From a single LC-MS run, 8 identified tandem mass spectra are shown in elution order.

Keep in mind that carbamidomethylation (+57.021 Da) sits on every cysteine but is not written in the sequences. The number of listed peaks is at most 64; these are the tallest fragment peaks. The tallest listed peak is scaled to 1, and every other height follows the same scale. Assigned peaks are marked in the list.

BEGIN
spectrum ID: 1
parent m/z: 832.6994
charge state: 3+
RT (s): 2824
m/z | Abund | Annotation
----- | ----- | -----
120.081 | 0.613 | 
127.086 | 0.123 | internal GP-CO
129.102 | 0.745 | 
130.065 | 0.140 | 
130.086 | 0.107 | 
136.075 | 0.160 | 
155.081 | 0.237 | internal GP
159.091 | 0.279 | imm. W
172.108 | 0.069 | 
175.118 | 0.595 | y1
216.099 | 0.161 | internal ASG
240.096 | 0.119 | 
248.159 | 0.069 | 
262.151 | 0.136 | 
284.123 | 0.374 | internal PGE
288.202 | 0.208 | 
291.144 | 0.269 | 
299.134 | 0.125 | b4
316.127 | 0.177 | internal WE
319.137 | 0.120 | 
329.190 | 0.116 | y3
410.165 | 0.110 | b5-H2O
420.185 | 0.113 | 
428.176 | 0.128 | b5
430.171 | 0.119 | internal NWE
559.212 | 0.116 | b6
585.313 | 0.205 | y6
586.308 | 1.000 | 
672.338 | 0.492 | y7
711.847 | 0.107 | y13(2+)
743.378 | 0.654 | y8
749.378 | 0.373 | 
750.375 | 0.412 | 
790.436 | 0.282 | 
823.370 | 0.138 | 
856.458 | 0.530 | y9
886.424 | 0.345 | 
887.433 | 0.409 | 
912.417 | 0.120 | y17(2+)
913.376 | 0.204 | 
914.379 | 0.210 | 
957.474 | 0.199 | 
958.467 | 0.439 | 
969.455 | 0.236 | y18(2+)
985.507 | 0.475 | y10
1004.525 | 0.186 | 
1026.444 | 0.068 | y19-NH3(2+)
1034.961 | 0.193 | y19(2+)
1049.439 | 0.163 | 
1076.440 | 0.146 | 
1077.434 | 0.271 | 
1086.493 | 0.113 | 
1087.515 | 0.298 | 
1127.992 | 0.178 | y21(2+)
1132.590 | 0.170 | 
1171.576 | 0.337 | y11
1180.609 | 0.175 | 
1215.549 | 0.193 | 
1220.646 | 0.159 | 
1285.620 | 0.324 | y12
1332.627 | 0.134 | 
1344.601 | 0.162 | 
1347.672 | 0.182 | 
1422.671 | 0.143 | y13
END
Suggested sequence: SGPGEMNSDAQHNWELASGAQGPR
How sure: confident
Matched intensity: 42%
Bond coverage: 15 of 23
Likely interfering peptide: GGGFEQEAHYPQWR/2 at m/z 831.37, with b4 319.137, y4 586.308, y6 886.424, b9 913.376, b10 1076.440

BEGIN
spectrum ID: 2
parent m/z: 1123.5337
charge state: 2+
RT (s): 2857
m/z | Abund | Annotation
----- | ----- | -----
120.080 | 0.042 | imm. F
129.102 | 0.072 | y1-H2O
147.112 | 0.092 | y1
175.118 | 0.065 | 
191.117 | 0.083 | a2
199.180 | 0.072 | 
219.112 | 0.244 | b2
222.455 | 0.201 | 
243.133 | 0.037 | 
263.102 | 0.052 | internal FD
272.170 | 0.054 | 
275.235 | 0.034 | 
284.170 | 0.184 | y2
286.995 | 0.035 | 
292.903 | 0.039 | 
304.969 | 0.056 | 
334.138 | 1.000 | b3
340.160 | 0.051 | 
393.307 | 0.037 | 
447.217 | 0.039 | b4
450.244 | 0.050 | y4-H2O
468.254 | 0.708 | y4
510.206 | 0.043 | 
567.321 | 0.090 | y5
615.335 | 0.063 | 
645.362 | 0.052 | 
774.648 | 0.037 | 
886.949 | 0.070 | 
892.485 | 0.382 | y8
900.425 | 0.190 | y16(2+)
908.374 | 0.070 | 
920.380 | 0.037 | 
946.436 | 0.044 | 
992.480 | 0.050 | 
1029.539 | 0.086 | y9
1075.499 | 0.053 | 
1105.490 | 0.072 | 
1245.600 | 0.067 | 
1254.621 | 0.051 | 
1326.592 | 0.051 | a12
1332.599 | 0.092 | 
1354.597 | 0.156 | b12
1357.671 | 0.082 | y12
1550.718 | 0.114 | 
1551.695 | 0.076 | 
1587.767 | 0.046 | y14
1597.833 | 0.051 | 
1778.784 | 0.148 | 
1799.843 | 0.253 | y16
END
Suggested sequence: AFDLPDTEAQEHPEVVPSHK
How sure: confident
Matched intensity: 68%
Bond coverage: 11 of 19

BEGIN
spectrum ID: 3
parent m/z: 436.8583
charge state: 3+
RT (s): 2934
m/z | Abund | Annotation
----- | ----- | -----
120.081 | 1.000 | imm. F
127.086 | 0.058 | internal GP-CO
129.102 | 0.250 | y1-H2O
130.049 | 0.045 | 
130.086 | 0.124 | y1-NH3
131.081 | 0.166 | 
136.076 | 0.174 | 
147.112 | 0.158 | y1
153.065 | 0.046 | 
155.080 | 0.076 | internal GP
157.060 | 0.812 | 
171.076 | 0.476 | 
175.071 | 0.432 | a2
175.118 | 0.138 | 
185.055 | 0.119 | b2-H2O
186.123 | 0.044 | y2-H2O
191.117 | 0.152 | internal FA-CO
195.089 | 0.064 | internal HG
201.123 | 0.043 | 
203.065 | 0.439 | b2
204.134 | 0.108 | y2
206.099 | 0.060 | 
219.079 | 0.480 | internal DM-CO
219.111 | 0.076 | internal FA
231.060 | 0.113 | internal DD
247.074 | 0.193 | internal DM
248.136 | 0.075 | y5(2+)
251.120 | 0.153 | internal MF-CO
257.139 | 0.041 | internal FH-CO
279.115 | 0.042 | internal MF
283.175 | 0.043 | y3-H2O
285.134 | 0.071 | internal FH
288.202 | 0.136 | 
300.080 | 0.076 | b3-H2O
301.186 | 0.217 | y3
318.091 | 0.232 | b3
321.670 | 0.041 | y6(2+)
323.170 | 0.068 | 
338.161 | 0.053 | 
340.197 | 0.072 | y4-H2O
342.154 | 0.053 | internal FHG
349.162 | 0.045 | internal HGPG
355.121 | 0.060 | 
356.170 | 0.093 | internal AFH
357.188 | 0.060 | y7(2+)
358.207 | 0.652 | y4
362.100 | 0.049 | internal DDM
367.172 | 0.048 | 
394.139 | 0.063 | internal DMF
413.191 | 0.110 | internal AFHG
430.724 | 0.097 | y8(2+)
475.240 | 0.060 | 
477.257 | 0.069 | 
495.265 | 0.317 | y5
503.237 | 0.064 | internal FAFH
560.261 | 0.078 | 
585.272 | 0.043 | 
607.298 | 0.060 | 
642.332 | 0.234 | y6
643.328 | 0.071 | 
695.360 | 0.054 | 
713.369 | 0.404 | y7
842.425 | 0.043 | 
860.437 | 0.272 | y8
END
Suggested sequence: SDDMFAFHGPGK
How sure: confident
Matched intensity: 73%
Bond coverage: 10 of 11

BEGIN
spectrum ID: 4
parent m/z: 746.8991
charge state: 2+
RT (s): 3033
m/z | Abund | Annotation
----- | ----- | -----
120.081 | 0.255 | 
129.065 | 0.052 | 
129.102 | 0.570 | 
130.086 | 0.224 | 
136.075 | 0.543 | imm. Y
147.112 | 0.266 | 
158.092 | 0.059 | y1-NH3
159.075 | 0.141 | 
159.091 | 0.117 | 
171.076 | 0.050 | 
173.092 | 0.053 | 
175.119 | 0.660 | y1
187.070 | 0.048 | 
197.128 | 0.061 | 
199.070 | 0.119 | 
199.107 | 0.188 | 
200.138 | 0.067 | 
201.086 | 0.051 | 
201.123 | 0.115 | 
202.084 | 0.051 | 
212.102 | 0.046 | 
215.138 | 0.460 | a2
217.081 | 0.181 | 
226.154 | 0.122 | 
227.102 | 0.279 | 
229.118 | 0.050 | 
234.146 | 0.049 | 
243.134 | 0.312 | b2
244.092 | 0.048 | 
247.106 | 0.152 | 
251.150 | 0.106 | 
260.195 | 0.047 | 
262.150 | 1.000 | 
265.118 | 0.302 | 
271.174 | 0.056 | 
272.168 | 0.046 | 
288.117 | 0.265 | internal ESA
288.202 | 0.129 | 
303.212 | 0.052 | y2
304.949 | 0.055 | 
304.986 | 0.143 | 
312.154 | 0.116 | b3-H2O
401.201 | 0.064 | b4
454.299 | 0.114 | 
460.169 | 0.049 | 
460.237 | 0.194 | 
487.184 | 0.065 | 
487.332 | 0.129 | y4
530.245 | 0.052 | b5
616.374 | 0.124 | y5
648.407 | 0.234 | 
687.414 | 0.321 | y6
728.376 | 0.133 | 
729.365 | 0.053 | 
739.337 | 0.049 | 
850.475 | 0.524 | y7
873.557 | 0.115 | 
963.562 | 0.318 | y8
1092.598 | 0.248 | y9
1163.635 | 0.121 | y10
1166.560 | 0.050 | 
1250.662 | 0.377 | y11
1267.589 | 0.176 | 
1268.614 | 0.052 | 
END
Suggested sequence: LESAELYAEAIKR
How sure: confident
Matched intensity: 42%
Bond coverage: 10 of 12

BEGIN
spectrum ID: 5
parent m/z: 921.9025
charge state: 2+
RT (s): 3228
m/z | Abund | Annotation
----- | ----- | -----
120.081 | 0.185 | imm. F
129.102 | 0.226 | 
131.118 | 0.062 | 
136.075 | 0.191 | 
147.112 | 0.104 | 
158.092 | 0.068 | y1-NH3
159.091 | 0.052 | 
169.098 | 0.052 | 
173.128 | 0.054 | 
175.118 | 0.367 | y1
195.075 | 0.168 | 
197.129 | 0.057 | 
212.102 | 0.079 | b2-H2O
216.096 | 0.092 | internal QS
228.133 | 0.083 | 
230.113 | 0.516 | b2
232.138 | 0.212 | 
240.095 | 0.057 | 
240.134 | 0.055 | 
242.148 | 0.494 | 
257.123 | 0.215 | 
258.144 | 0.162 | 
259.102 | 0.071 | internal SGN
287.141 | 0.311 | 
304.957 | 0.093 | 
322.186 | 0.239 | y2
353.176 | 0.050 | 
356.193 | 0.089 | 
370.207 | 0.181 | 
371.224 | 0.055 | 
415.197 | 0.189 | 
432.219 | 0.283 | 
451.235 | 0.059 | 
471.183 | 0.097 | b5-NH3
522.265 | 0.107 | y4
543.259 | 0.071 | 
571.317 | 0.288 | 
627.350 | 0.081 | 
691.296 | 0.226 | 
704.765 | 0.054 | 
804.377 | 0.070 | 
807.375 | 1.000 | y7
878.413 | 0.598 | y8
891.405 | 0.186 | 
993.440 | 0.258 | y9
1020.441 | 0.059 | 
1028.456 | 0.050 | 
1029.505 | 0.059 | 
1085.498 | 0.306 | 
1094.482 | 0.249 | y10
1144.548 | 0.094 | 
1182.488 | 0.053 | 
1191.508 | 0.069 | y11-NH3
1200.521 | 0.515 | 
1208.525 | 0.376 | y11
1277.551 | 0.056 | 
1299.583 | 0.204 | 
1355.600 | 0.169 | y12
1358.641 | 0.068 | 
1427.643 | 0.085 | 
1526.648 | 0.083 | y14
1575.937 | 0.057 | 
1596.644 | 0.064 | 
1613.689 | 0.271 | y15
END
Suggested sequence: TQSGNFNTDAPGMAEFR
How sure: confident
Matched intensity: 44%
Bond coverage: 11 of 16

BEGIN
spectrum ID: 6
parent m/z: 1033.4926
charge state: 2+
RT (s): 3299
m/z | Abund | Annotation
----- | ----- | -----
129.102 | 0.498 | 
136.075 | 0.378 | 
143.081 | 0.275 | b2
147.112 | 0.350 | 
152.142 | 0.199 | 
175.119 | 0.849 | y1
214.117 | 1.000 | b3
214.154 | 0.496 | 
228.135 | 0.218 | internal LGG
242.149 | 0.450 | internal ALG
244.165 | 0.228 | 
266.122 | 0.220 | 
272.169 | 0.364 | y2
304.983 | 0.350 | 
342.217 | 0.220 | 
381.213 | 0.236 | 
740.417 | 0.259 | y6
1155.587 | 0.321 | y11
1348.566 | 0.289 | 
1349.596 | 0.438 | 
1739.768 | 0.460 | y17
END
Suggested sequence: AAALGGPEDESGAAEAHFLPR
How sure: fairly confident
Matched intensity: 52%
Bond coverage: 7 of 20

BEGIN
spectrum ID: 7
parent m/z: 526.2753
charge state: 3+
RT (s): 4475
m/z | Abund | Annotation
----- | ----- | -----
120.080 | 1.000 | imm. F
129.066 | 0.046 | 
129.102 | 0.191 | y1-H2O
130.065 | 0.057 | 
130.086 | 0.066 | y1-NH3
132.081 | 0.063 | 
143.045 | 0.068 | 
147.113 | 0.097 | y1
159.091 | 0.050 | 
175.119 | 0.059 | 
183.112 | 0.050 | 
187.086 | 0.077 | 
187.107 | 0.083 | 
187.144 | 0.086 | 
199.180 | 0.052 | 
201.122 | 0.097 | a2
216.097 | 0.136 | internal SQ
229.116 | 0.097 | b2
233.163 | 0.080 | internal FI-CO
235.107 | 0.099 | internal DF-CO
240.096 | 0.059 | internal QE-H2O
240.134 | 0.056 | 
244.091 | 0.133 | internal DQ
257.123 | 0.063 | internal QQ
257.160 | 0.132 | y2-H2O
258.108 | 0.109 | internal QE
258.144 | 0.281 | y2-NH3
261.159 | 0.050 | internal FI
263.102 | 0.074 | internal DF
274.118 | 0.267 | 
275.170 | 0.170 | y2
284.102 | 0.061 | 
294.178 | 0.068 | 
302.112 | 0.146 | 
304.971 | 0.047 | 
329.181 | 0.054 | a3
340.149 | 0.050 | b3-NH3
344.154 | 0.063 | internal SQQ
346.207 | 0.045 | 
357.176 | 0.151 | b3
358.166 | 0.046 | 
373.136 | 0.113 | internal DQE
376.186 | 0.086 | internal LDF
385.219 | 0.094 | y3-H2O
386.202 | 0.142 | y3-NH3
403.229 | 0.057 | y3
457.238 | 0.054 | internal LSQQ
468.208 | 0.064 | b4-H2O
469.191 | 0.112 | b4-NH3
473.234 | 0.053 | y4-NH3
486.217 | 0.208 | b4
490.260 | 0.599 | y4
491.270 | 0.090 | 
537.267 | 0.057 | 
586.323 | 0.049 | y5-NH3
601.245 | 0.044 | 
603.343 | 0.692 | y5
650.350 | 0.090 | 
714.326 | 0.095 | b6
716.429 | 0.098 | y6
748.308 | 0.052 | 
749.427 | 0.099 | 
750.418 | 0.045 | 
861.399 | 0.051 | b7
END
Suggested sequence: LDQELDFILSQQK
How sure: confident
Matched intensity: 75%
Bond coverage: 10 of 12

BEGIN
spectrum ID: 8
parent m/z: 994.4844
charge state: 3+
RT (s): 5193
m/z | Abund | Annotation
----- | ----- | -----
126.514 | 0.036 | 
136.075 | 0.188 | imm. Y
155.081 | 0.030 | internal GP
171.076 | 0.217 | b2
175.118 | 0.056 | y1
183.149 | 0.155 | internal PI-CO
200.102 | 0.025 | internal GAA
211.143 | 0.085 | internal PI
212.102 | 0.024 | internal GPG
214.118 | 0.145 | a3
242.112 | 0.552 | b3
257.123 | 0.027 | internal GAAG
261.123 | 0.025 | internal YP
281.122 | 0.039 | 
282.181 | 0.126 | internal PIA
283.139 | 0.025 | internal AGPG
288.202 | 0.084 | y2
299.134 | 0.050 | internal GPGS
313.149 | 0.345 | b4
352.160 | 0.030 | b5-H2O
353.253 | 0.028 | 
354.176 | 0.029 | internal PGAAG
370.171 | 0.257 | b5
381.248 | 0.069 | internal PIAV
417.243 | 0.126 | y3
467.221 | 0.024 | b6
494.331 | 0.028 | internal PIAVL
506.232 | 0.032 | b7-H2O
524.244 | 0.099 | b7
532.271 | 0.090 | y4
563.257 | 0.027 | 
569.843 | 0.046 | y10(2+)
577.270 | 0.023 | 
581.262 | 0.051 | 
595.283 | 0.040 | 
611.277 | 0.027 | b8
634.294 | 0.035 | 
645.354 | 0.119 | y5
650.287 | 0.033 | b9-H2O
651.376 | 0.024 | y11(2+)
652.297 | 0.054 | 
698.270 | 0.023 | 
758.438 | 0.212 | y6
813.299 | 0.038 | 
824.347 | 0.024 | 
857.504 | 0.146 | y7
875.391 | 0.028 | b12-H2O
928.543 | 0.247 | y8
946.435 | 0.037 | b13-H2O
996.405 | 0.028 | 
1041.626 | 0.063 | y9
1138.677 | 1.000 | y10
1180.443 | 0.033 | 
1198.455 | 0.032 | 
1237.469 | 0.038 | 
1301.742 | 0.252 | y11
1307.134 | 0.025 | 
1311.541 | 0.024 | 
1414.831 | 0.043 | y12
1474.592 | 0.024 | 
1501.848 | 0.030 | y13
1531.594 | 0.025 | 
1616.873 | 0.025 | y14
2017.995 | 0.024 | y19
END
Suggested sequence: (ac)-AGAAGPGSGPGAAGGDGDDSLYPIAVLIDELR
How sure: confident
Matched intensity: 89%
Bond coverage: 22 of 31

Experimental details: The origin of the sample is Mus musculus. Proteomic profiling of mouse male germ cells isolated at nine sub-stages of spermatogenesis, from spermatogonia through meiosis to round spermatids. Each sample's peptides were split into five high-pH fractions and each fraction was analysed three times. Conditions of this sample: material: male germ cells; fraction: fraction 1. enzyme=trypsin. Tandem mass spectra were obtained on Q Exactive HF by means of HCD fragmentation.